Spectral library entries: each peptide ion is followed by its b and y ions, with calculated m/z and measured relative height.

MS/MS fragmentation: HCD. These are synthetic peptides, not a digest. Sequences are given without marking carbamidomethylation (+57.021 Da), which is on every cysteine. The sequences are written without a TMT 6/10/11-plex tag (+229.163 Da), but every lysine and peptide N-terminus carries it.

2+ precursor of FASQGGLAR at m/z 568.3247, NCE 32
175.119 <57.0>[y1+] 377.239 <34.0>[b1+] 448.276 <27.0>[b2+] 473.283 <12.0>[y5+] 535.308 <15.0>[b3+] 601.342 <8.0>[y6+]
663.366 <21.0>[b4+] 688.374 <34.0>[y7+] 720.388 <16.0>[b5+] 759.411 <84.0>[y8+] 777.409 <100.0>[b6+] 890.493 <72.0>[b7+]
961.530 <67.0>[b8+]

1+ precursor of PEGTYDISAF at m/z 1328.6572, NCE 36
237.123 <1.0>[y2+] 327.223 <1.0>[b1+] 456.266 <26.0>[b2+] 513.287 <15.0>[b3+] 614.335 <17.0>[b4+] 777.398 <9.0>[b5+]
892.425 <100.0>[b6+] 1005.509 <9.0>[b7+] 1092.541 <8.0>[b8+]

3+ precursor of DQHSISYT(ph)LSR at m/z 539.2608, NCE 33
175.119 <22.0>[y1+] 262.151 <7.0>[y2+] 305.661 <58.0>[b3++] 345.197 <45.0>[b1+] 349.177 <100.0>[b4++] 375.235 <11.0>[y3+]
405.719 <11.0>[b5++] 449.235 <13.0>[b6++] 473.256 <43.0>[b2+] 530.767 <5.0>[b7++] 610.315 <17.0>[b3+] 697.347 <11.0>[b4+]
806.344 <13.0>[y6+] 919.428 <3.0>[y7+] 1006.461 <3.0>[y8+]

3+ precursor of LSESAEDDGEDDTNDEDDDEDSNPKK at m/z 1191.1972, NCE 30
343.254 <13.0>[b1+] 376.276 <17.0>[y1+] 415.797 <36.0>[y3++] 430.286 <5.0>[b2+] 472.818 <7.0>[y4++] 516.334 <100.0>[y5++]
559.329 <14.0>[b3+] 573.848 <15.0>[y6++] 638.369 <52.0>[y7++] 646.361 <8.0>[b4+] 695.883 <52.0>[y8++] 717.398 <8.0>[b5+]
753.396 <43.0>[y9++] 810.909 <17.0>[y10++] 830.586 <20.0>[y3+] 846.441 <13.0>[b6+] 875.431 <44.0>[y11++] 932.944 <7.0>[y12++]
944.629 <4.0>[y4+] 961.468 <31.0>[b7+] 989.966 <11.0>[y13++] 1031.661 <9.0>[y5+] 1040.490 <54.0>[y14++] 1076.495 <58.0>[b8+]
1098.003 <41.0>[y15++] 1133.516 <5.0>[b9+] 1146.688 <4.0>[y6+] 1155.516 <12.0>[y16++] 1248.549 <80.0>[y18++] 1262.559 <10.0>[b10+]
1275.731 <3.0>[y7+] 1306.062 <39.0>[y19++] 1363.575 <6.0>[y20++] 1377.586 <24.0>[b11+] 1390.758 <3.0>[y8+] 1492.612 <17.0>[b12+]
1505.785 <3.0>[y9+] 1507.131 <6.0>[y23++] 1593.660 <4.0>[b13+] 1598.658 <4.0>[b25++] 1615.169 <7.0>[y25++] 1707.703 <12.0>[b14+]
1822.730 <6.0>[b15+]

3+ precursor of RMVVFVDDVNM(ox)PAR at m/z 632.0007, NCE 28
175.119 <13.9>[y1+] 308.694 <5.6>[b3++] 343.209 <13.9>[y3+] 358.228 <13.9>[b4++] 431.762 <27.8>[b5++] 481.296 <30.6>[b6++]
490.244 <2.8>[y4+] 538.810 <75.0>[b7++] 596.323 <100.0>[b8++] 604.287 <16.7>[y5+] 645.858 <19.4>[b9++] 702.879 <19.4>[b10++]
703.356 <25.0>[y6+] 715.449 <2.8>[b4+] 776.397 <13.9>[b11++] 818.383 <16.7>[y7+] 860.442 <2.8>[b13++] 862.517 <8.3>[b5+]
933.409 <13.9>[y8+]

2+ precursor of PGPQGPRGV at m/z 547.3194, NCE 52
118.086 <7.0>[y1+] 175.108 <6.0>[y2+] 327.223 <2.0>[b1+] 331.209 <2.0>[y3+] 384.244 <100.0>[b2+] 428.262 <14.0>[y4+]
481.297 <5.0>[b3+] 485.283 <18.0>[y5+] 609.356 <28.0>[b4+] 613.342 <3.0>[y6+] 666.377 <20.0>[b5+] 710.394 <10.0>[y7+]
763.430 <4.0>[b6+] 767.416 <14.0>[y8+]

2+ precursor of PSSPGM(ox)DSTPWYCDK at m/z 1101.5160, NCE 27
376.276 <100.0>[y1+] 414.255 <19.0>[b2+] 491.303 <9.0>[y2+] 501.287 <58.0>[b3+] 651.333 <21.0>[y3+] 655.361 <3.0>[b5+]
802.397 <5.0>[b6+] 814.397 <15.0>[y4+] 851.376 <6.0>[y12++] 894.892 <3.0>[y13++] 917.424 <40.0>[b7+] 1000.476 <3.0>[y5+]
1004.456 <5.0>[b8+] 1097.529 <48.0>[y6+] 1105.503 <25.0>[b9+] 1198.576 <5.0>[y7+] 1285.608 <33.0>[y8+] 1388.635 <4.0>[b11+]
1400.635 <3.0>[y9+] 1551.699 <4.0>[b12+] 1701.745 <7.0>[y12+] 1826.756 <6.0>[b14+]

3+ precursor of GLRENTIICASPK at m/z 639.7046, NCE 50
237.168 <6.0>[y2++] 278.692 <14.0>[b3++] 287.192 <25.0>[b1+] 316.202 <16.0>[y4++] 343.213 <9.0>[b4++] 376.276 <97.0>[y1+]
400.235 <11.0>[b5++] 400.276 <33.0>[b2+] 450.759 <29.0>[b6++] 473.328 <100.0>[y2+] 507.301 <18.0>[b7++] 556.377 <7.0>[b3+]
563.843 <4.0>[b8++] 631.398 <6.0>[y4+] 685.419 <9.0>[b4+] 791.428 <6.0>[y5+] 799.462 <9.0>[b5+] 900.510 <17.0>[b6+]
1013.594 <9.0>[b7+] 1126.678 <4.0>[b8+]

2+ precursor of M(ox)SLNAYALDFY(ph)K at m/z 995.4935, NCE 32
376.276 <79.0>[y1+] 377.206 <20.0>[b1+] 464.238 <15.0>[b2+] 577.322 <15.0>[b3+] 619.305 <20.0>[y2+] 691.365 <16.0>[b4+]
762.402 <17.0>[b5+] 766.374 <100.0>[y3+] 881.401 <44.0>[y4+] 925.465 <22.0>[b6+] 994.485 <33.0>[y5+] 996.502 <31.0>[b7+]
1065.522 <35.0>[y6+] 1109.586 <9.0>[b8+] 1224.613 <25.0>[b9+] 1228.585 <27.0>[y7+] 1299.622 <16.0>[y8+] 1413.665 <15.0>[y9+]
1526.749 <6.0>[y10+] 1613.781 <9.0>[y11+]

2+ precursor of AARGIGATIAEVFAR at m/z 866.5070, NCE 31
175.119 <86.0>[y1+] 246.156 <10.0>[y2+] 301.207 <13.0>[b1+] 372.244 <7.0>[b2+] 393.224 <10.0>[y3+] 464.282 <4.0>[b8++]
492.293 <74.0>[y4+] 520.824 <9.0>[b9++] 528.346 <29.0>[b3+] 556.343 <15.0>[b10++] 585.367 <5.0>[b4+] 620.864 <100.0>[b11++]
670.398 <73.0>[b12++] 680.888 <8.0>[y13++] 692.373 <6.0>[y6+] 698.451 <3.0>[b5+] 716.407 <6.0>[y14++] 743.933 <39.0>[b13++]
755.473 <2.0>[b6+] 779.451 <38.0>[b14++] 805.457 <5.0>[y7+] 906.504 <5.0>[y8+] 927.557 <3.0>[b8+] 977.541 <4.0>[y9+]
1034.563 <10.0>[y10+] 1040.641 <4.0>[b9+] 1111.678 <4.0>[b10+] 1147.647 <4.0>[y11+] 1204.668 <25.0>[y12+] 1240.721 <26.0>[b11+]
1339.790 <5.0>[b12+] 1486.858 <3.0>[b13+] 1557.895 <10.0>[b14+]

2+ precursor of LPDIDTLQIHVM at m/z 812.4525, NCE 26
343.254 <16.0>[b1+] 386.186 <26.0>[y3+] 555.334 <7.0>[b3+] 627.328 <2.0>[y5+] 668.418 <1.0>[b4+] 688.393 <100.0>[b10++]
737.927 <91.0>[b11++] 783.445 <8.0>[b5+] 841.460 <5.0>[y7+] 884.493 <3.0>[b6+] 997.577 <3.0>[b7+] 1069.571 <2.0>[y9+]
1125.635 <9.0>[b8+] 1238.719 <16.0>[b9+] 1281.651 <5.0>[y11+]